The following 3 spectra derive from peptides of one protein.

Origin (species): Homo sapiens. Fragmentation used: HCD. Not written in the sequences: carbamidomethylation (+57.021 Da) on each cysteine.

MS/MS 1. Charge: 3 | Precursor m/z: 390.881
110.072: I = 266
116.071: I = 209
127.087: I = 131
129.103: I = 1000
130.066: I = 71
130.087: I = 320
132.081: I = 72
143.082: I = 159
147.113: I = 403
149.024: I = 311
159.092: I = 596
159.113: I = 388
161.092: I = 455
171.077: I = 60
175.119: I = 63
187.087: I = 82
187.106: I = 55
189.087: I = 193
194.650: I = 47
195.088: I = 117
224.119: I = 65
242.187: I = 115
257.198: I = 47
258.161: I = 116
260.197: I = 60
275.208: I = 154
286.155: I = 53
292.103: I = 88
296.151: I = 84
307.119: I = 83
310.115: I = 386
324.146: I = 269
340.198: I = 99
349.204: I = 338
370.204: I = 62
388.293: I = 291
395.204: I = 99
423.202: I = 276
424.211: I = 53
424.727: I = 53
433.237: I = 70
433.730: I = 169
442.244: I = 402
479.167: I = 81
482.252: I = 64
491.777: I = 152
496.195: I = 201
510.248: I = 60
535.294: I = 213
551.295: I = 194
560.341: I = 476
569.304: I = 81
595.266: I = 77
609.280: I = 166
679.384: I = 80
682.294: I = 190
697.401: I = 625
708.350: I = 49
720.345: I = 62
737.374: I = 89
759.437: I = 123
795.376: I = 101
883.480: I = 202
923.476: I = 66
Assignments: H immonium (110.07), y1-H2O (129.10), y1-NH3 (130.09), y1 (147.11), W immonium (159.09), internal SV-CO (159.11), a2 (161.09), b2-H2O (171.08), internal SV (187.11), b2 (189.09), y3++ (194.65), internal HG (195.09), internal IK (242.19), y2-H2O (257.20), internal VW-CO (258.16), y2 (275.21), internal VW (286.16), internal WH-CO (296.15), internal HGD (310.12), internal WH (324.15), y6-H2O++ (340.20), y6++ (349.20), y3 (388.29), internal HGDI (423.20), y7-H2O++ (433.24), y7-NH3++ (433.73), y7++ (442.24), y8++ (491.78), internal WHGD (496.20), internal SVWH (510.25), y9++ (535.29), y5 (560.34), y6-H2O (679.38), y6 (697.40), y7 (883.48)
Shortlist:
1. TSVWHGDIKK, almost certain

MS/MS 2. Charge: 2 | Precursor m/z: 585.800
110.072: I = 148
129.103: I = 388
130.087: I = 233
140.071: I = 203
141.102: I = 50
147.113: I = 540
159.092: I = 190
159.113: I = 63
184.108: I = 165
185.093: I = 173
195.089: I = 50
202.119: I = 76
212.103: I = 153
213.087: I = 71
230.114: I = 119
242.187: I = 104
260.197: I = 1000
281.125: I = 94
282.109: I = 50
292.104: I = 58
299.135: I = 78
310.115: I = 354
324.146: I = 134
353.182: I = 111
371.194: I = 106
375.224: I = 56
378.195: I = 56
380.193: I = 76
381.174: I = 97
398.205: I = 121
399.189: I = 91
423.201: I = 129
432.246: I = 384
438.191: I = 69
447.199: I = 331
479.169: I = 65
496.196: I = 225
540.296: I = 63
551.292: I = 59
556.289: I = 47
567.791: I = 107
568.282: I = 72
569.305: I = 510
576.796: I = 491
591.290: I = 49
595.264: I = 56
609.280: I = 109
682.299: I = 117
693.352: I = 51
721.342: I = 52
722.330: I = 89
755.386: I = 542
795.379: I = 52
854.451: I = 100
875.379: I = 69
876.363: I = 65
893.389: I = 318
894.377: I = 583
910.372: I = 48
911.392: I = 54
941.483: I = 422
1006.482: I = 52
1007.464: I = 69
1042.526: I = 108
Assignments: H immonium (110.07), y1-H2O (129.10), y1-NH3 (130.09), y1 (147.11), W immonium (159.09), internal HG (195.09), a2 (202.12), b2-H2O (212.10), b2-NH3 (213.09), b2 (230.11), y2-H2O (242.19), y2 (260.20), b3-H2O (299.14), internal HGD (310.12), internal WH (324.15), y3 (375.22), y6++ (378.20), b4-H2O (398.21), b4-NH3 (399.19), internal HGDI (423.20), y4 (432.25), b8-H2O++ (447.20), internal WHGD (496.20), y5-H2O (551.29), y5 (569.31), precursor-H2O++ (576.80), b6-H2O (721.34), b6-NH3 (722.33), y6 (755.39), y7 (854.45), b8-H2O (893.39), b8-NH3 (894.38), b8 (911.39), y8 (941.48), b9-H2O (1006.48), b9-NH3 (1007.46), y9 (1042.53)
Shortlist:
1. QTSVWHGDIK, almost certain

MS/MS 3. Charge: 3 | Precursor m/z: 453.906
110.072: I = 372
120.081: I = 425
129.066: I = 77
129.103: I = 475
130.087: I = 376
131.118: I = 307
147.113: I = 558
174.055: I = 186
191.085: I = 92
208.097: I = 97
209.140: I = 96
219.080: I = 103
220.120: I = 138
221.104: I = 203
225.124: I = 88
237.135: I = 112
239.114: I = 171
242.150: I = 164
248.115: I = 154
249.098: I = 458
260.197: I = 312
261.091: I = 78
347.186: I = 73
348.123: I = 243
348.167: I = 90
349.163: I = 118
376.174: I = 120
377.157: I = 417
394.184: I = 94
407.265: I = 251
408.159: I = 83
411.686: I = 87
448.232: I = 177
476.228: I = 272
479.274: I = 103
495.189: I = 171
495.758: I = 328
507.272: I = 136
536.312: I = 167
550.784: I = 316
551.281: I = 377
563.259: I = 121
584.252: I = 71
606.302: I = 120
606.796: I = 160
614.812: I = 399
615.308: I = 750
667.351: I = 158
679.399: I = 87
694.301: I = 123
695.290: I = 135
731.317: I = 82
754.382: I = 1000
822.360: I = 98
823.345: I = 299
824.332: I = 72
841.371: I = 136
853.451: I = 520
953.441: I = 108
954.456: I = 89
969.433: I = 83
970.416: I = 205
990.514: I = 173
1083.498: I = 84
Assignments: H immonium (110.07), F immonium (120.08), y1-H2O (129.10), y1-NH3 (130.09), y1 (147.11), internal SM-CO (191.09), internal HV-CO (209.14), internal SM (219.08), b2-NH3 (225.12), internal HV (237.14), b2 (242.15), y2 (260.20), internal ME (261.09), b6++ (347.19), internal SME (348.12), internal QQH (394.18), y3 (407.27), internal MEF (408.16), precursor-NH3+++ (448.23), a4 (479.27), internal SMEF (495.19), y8++ (495.76), b4 (507.27), y4 (536.31), y9-H2O++ (550.78), y9-NH3++ (551.28), y10-H2O++ (614.81), y10-NH3++ (615.31), y5 (667.35), y6 (754.38), y7 (853.45), y8 (990.51), b9-NH3 (1083.50)
Shortlist:
1. LQQHVSMEFLK, highly likely

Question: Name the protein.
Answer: E3 ubiquitin-protein ligase TRIM69 (TRIM69, Q86WT6).

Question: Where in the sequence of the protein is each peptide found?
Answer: LQQHVSMEFLK (199-209), QTSVWHGDIK (342-351), TSVWHGDIKK (343-352).

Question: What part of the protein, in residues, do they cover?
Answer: 22 of the 500 residues, or 4%.